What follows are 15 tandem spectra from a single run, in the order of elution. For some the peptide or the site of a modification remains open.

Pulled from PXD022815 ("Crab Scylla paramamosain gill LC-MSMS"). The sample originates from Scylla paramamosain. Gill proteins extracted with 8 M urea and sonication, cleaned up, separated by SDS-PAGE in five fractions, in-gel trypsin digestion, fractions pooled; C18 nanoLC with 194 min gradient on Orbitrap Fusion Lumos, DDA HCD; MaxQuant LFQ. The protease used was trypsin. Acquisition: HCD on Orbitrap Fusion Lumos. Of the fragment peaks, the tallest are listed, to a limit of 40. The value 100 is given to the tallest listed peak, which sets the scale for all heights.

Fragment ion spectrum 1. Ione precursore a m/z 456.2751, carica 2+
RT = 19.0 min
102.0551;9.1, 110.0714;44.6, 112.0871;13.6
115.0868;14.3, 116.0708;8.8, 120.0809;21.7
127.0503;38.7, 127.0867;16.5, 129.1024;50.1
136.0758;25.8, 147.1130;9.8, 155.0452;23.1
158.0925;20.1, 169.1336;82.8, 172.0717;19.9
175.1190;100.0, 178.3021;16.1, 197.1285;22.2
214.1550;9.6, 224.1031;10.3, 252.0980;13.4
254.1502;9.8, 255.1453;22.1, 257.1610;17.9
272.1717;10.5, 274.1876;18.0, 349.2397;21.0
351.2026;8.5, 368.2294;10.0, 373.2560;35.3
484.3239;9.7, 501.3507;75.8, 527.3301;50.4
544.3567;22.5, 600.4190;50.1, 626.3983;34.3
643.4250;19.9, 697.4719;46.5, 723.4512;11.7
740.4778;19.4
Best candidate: GNPVK[+43.0058]VVR 70%; [+43.0058]-GNPVKVVR 15%
What each peak is, assuming the first:
112.09,immonium R-NH3
155.05,b2-NH3
158.09,y1-NH3
172.07,b2
175.12,y1
252.10,b3-NH3
257.16,y2-NH3
274.19,y2
368.23,int PVK[+43.0058]
373.26,y3
527.33,y4-NH3
544.36,y4
626.40,y5-NH3
643.43,y5
723.45,y6-NH3
740.48,y6

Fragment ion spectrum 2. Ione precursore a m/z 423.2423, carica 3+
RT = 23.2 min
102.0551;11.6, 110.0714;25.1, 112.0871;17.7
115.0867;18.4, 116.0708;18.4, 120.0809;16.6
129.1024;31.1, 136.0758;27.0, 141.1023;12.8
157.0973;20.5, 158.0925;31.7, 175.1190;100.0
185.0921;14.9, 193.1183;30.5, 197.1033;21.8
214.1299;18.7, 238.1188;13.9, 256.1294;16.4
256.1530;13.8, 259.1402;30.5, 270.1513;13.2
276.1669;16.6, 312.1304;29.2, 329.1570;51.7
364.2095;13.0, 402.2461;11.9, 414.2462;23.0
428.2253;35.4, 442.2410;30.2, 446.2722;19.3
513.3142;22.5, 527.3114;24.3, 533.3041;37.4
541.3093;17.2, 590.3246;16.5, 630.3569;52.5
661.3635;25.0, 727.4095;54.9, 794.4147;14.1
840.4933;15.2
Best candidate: VN[+0.9840]GRLPPSAVTR 95%
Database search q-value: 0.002
Order taken from the database: V1-N2, G3-R4, A9-V10
What each peak is:
112.09,immonium R-NH3
157.10,int PS-CO
158.09,y1-NH3
175.12,y1
185.09,int PS
214.13,int GR
238.12,int PSA-H2O
256.13,int PSA
259.14,y2-NH3
276.17,y2
329.16,int N[+0.9840]GR
364.21,y7++
428.23,b4
442.24,int N[+0.9840]GRL
446.27,y4
513.31,a5
527.31,y10++
533.30,y5
541.31,b5
630.36,y6
727.41,y7
840.49,y8

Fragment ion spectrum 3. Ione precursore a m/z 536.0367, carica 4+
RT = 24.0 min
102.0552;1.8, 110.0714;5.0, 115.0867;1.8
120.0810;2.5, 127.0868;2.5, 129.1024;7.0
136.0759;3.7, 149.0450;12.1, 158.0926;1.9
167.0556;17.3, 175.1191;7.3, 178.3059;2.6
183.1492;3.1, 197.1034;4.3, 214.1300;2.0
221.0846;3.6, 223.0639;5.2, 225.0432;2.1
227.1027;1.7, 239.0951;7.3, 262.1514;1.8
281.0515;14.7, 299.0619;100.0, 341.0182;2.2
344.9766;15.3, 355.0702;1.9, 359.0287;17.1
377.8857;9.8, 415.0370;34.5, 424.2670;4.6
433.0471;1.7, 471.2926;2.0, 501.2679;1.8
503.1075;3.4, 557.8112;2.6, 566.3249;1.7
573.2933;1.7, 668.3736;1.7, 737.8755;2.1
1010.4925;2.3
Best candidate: GRPLPEGSTDIRGRLTM[+31.9898]PR 35%
What each peak is:
102.06,immonium E
158.09,y1-NH3
175.12,y1
197.10,b2-NH3
214.13,b2
377.89,y9+++
424.27,b4
501.27,y8-NH3++
557.81,y9-NH3++
566.32,y9++
573.29,y15+++
737.88,y13-NH3++
1010.49,b10

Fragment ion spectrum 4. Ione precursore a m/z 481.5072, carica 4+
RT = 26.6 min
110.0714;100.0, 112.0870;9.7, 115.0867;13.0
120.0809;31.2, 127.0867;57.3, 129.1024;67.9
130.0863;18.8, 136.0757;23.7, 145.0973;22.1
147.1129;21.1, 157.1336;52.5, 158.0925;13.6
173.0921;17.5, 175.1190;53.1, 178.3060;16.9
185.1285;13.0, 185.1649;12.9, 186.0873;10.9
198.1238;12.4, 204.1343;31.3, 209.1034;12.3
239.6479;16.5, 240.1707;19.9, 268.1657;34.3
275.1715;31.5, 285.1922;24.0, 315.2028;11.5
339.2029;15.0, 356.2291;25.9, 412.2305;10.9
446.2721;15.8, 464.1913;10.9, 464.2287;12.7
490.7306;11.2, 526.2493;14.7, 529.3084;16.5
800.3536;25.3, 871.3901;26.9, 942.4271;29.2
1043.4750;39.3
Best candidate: LK[+43.0058]AITAANAIRDDDHAGK 35%; [+43.0058]-LKAITAANAIRDDDHAGK 5%
What each peak is, assuming the first:
110.07,immonium H
112.09,immonium R-NH3
129.10,y1-H2O
130.09,y1-NH3
147.11,y1
204.13,y2
268.17,b2-NH3
275.17,y3
285.19,b2
339.20,b3-NH3
356.23,b3
412.23,y4

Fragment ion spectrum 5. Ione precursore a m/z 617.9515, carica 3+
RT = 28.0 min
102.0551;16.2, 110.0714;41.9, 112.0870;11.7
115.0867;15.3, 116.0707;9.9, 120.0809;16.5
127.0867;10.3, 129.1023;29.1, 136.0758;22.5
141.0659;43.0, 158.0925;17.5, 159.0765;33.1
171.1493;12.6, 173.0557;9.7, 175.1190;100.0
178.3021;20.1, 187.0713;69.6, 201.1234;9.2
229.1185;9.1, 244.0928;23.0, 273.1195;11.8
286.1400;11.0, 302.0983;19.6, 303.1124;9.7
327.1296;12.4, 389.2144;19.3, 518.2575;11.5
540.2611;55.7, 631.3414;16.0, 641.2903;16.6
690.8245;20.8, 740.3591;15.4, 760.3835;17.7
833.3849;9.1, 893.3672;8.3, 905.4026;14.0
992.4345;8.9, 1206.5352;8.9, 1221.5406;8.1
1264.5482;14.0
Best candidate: ADGEVVSDM[+31.9898]RELEVDR 85%
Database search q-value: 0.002
Order taken from the database: A1-D2, S7-D8, M9-R10, V14-D15
What each peak is:
102.06,immonium E
112.09,immonium R-NH3
158.09,y1-NH3
159.08,a2
173.06,int DG
175.12,y1
187.07,b2
201.12,int EV-CO
229.12,int EV
244.09,b3
273.12,y2-NH3
286.14,int GEV
302.10,int DGE
389.21,y3
518.26,y4
540.26,y8++
631.34,y5
641.29,y10++
690.82,y11++
740.36,y12++
760.38,y6
833.38,y14++
1264.55,y10-NH3

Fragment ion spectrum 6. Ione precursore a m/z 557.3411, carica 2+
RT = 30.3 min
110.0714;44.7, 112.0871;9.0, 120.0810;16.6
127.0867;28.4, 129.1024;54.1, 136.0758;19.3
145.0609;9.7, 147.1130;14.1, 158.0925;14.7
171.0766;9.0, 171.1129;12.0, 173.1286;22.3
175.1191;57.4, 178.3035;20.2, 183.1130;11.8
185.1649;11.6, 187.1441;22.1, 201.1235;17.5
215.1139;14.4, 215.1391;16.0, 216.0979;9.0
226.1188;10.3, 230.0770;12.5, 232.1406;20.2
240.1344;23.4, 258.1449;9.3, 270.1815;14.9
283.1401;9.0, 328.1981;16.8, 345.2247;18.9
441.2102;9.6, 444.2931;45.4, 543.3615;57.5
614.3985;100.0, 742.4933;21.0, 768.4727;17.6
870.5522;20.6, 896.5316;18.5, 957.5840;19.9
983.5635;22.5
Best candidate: [+43.0058]-ISGAKAVVIGR 85%
Order taken from the database: G3-A4
What each peak is:
112.09,immonium R-NH3
129.10,a1
145.06,int SG
158.09,y1-NH3
171.11,int AV
175.12,y1
215.11,y2-NH3
216.10,int SGA
226.12,b2-H2O
232.14,y2
270.18,int AVV
283.14,b3-H2O
328.20,y3-NH3
345.22,y3
444.29,y4
543.36,y5
614.40,y6
742.49,y7
870.55,y9
957.58,y10

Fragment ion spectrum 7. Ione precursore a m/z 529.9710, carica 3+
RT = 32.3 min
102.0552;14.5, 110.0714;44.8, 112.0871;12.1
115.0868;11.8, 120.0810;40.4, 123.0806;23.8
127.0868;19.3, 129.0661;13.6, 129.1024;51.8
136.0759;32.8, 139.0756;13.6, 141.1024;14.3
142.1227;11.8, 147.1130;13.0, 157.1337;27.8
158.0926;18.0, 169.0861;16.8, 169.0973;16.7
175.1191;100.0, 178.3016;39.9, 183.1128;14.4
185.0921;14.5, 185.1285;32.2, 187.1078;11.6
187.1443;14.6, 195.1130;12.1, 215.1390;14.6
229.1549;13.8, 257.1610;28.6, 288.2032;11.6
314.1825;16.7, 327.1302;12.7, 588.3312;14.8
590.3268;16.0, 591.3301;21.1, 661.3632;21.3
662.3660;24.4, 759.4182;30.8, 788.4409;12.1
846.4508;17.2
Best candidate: IAGK[+43.0058]DVGVITPYRR 35%
What each peak is:
112.09,immonium R-NH3
136.08,immonium Y
157.13,a2
158.09,y1-NH3
175.12,y1
185.13,b2
588.33,y10++
788.44,y6-NH3

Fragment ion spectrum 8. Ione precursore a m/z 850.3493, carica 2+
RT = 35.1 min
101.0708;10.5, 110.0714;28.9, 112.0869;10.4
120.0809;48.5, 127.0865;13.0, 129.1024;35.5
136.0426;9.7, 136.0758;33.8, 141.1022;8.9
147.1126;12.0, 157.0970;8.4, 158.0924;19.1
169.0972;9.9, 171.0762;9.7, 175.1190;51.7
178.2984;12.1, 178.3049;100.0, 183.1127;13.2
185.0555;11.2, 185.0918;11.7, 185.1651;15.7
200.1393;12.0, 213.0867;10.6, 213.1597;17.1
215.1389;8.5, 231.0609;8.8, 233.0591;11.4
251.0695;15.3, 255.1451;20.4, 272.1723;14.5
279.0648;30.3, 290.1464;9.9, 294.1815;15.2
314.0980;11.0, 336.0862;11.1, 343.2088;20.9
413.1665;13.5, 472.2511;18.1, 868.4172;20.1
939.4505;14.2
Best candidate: M[+31.9898]DGDFYAPSPDEAPR 85%
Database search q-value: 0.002
Order taken from the database: M1-D2, D4-Y6, P8-D11
What each peak is:
112.09,immonium R-NH3
120.08,immonium F
136.04,a1
136.08,immonium Y
141.10,int AP-CO
157.10,int PS-CO
158.09,y1-NH3
169.10,int AP
175.12,y1
185.09,int PS
213.09,int PD
251.07,a2
255.15,y2-NH3
272.17,y2
279.06,b2
336.09,b3
343.21,y3
413.17,int PDEA
472.25,y4
868.42,y8
939.45,y9

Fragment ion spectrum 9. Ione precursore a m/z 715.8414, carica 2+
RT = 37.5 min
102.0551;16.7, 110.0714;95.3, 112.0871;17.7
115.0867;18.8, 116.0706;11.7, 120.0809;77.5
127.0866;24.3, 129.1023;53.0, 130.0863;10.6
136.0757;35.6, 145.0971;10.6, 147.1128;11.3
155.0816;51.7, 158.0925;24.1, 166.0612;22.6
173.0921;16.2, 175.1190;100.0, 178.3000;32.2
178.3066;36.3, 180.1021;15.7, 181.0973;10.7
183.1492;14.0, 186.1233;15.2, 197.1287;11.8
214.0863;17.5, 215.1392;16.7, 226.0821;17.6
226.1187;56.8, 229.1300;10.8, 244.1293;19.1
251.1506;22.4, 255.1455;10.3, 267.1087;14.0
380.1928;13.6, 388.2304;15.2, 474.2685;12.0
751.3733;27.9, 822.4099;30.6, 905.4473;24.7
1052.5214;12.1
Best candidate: ATASFMASFEAAAR 50%; ATAAFM[+15.9949]ASFEAAAR 40%
What each peak is, assuming the first:
102.06,immonium E
112.09,immonium R-NH3
120.08,immonium F
145.10,a2
155.08,b2-H2O
158.09,y1-NH3
173.09,b2
175.12,y1
226.12,b3-H2O
229.13,y2-NH3
244.13,b3
388.23,y4
751.37,y7
822.41,y8

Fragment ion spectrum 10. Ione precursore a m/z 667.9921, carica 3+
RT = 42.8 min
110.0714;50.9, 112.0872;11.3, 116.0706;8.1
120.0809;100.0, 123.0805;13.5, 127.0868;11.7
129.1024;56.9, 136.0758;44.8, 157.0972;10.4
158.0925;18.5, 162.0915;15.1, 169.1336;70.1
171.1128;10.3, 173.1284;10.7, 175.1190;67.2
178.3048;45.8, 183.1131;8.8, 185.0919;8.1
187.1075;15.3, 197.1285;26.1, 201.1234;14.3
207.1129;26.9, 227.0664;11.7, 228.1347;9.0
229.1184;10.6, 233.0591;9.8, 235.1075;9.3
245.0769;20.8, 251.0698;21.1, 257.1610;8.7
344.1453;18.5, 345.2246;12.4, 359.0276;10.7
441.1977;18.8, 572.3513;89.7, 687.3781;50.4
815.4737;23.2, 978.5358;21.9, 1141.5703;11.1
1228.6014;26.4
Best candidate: FSPVEDVSM[+31.9898]YKDGGIAVR 90%
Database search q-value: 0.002
Order taken from the database: F1-S2, P3-V7, G13-I15, A16-V17
What each peak is:
112.09,immonium R-NH3
120.08,immonium F
136.08,immonium Y
157.10,int SP-CO
158.09,y1-NH3
169.13,int PV-CO
171.11,int GI
175.12,y1
185.09,int SP
187.11,int VS
197.13,int PV
201.12,int VE-CO
207.11,a2
227.07,int ED-H2O
228.13,int GGI
229.12,int VE
233.06,int SM[+31.9898]-H2O
235.11,b2
245.08,int ED
251.07,int SM[+31.9898]
257.16,y2-NH3
344.15,int VED
345.22,y3
441.20,int PVED
572.35,y6
687.38,y7
815.47,y8
978.54,y9
1141.57,y10
1228.60,y11

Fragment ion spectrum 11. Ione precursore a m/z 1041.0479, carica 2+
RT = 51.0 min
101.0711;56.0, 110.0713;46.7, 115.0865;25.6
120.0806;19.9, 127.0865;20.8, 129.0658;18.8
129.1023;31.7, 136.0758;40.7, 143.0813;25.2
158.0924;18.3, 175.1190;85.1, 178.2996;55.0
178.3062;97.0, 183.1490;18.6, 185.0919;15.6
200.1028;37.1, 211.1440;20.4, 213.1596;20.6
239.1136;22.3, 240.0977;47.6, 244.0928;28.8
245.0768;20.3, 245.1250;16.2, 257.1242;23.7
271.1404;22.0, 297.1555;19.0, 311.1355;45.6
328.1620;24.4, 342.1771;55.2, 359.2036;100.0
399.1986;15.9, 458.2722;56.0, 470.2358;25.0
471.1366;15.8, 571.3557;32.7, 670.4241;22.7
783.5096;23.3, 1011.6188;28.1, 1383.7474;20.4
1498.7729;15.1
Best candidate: AAQQAIDQEDEVLVIVPSR 75%
What each peak is:
101.07,immonium Q
115.09,a2
143.08,b2
158.09,y1-NH3
175.12,y1
185.09,int PS
200.10,int AQ
213.16,int VL
244.09,int DQ
245.08,int ED
245.13,y2-NH3
257.12,int QQ
271.14,b3
328.16,int AQQ
342.18,y3-NH3
359.20,y3
399.20,b4
458.27,y4
470.24,b5
571.36,y5
670.42,y6
783.51,y7
1011.62,y9
1383.75,y12
1498.77,y13

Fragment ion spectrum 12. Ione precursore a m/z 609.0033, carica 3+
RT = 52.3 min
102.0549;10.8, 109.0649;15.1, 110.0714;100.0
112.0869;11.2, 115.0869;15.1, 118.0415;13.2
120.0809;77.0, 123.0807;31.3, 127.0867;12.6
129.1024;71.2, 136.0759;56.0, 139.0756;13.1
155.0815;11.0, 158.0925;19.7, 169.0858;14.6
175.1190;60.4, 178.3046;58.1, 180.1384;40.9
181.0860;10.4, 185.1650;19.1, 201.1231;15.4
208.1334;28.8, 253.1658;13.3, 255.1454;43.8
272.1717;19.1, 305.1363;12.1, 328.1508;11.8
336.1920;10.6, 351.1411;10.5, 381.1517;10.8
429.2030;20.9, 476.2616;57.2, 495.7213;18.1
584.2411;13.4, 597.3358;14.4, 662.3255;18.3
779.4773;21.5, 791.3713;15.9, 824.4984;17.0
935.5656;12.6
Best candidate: [+27.9949]-DALIRPIKVEADGFPR 80%
What each peak is:
102.05,immonium E
112.09,immonium R-NH3
120.08,immonium F
158.09,y1-NH3
175.12,y1
255.15,y2-NH3
272.17,y2
328.15,b3
476.26,y4
597.34,b5
662.33,y6
791.37,y7
935.57,b8

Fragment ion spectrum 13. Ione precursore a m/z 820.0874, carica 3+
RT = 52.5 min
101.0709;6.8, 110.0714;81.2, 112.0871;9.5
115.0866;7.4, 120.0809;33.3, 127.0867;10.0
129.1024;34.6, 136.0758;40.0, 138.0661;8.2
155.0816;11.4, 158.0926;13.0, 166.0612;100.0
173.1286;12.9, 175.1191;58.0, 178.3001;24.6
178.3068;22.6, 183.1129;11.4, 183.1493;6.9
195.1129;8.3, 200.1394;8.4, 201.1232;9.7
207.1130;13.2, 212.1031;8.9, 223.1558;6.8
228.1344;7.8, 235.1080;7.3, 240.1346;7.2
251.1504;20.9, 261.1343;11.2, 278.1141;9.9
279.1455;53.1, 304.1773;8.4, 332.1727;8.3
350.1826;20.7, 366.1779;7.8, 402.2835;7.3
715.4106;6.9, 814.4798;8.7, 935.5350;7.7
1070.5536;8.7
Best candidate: [+27.9949]-HLAYNLPGTQYSDRVVLNVDR 40%
What each peak is:
101.07,immonium Q
110.07,immonium H
112.09,immonium R-NH3
127.09,int PG-CO
136.08,immonium Y
138.07,a1
155.08,int PG
158.09,y1-NH3
166.06,b1
175.12,y1
195.11,y3++
200.14,int NL-CO
207.11,int AY-CO
228.13,int NL
235.11,int AY
251.15,a2
261.13,b2-H2O
278.11,int YN
279.15,b2
332.17,b3-H2O
350.18,b3
715.41,y6
814.48,y7

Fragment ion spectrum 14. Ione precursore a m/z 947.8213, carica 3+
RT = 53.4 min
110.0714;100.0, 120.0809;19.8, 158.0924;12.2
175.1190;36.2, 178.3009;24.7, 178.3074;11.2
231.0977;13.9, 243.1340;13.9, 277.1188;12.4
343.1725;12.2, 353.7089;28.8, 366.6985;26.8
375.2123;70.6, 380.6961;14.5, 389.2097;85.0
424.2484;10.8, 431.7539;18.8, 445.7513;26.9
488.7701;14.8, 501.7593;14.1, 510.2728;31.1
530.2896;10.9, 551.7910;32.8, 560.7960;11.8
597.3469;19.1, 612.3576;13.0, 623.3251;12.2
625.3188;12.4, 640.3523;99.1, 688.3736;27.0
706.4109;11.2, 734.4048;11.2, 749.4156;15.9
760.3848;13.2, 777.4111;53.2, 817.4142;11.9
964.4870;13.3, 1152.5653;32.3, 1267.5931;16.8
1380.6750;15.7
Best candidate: K[+43.0058]RTPNHLETELVLDSTFESLQNAR 65%; [+43.0058]-KRTPNHLETELVLDSTFESLQNAR 25%
What each peak is, assuming the first:
110.07,immonium H
120.08,immonium F
158.09,y1-NH3
175.12,y1
231.10,int ET
243.13,int LE
277.12,int FE
343.17,y3-NH3
380.70,b6-NH3++
389.21,b6++
445.75,b7++
501.76,b8-NH3++
510.27,b8++
551.79,b9-H2O++
560.80,b9++
612.36,a5
623.33,b5-NH3
625.32,b10++
640.35,b5
688.37,y6
749.42,a6
760.38,b6-NH3
777.41,b6
817.41,y7
964.49,y8
1152.57,y10
1267.59,y11
1380.68,y12

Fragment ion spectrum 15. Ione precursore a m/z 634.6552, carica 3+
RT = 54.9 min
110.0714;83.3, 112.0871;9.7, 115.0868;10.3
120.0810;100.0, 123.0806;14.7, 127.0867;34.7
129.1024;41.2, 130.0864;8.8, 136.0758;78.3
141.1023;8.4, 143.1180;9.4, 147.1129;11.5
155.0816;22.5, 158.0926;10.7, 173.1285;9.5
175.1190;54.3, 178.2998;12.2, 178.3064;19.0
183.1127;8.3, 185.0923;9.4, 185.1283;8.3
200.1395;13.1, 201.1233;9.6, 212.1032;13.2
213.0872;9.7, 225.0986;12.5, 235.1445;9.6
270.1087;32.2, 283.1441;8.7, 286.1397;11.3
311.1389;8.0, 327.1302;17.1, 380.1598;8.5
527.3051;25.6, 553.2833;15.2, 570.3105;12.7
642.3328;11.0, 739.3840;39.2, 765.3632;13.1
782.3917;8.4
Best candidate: no peptide assigned